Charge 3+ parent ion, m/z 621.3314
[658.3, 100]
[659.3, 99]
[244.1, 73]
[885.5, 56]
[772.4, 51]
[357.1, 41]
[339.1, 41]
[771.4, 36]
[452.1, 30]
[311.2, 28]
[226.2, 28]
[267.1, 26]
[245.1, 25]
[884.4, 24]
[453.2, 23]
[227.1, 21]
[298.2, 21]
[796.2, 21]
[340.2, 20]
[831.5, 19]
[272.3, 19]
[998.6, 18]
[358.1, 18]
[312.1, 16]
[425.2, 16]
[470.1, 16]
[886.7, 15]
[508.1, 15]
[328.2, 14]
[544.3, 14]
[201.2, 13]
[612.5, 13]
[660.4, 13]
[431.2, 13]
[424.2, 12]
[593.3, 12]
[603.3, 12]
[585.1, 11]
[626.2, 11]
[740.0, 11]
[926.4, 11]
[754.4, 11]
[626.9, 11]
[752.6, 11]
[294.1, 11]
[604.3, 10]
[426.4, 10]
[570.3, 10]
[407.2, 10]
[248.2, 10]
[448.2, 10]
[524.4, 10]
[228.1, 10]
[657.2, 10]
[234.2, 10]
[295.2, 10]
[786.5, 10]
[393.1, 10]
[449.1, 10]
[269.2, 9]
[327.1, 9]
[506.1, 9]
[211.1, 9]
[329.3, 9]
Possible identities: {"NM[+15.9949]KPGLDLYRLGGHFK": 0.95}
Mods: oxidation on M2
From protein: Uncharacterized protein YmaE (ymaE, O31787)
Protein's organism: Bacillus subtilis
Neutral mass: 1860.972 Da
Cleavage: one end was not made by the enzyme
Annotation:
234.2  a2
244.1  b4++ or b2-H2O
294.1  y2
431.2  y3
544.3  b5
603.3  y10++ or b10++
658.3  y6
754.4  b7-H2O
772.4  b7
885.5  b8
886.7  b8 iso1

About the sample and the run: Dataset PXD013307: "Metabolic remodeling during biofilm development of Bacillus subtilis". The origin of the sample is Bacillus subtilis subsp. subtilis NCIB 3610 = ATCC 6051 = DSM 10. Experimental condition: strain: NCIB 3610; material: pellicle biofilm cells; time: 32 h. Proteolytic enzyme: trypsin. The data were collected using HCD fragmentation. Fragment masses are of low resolution, good to about 0.5 m/z.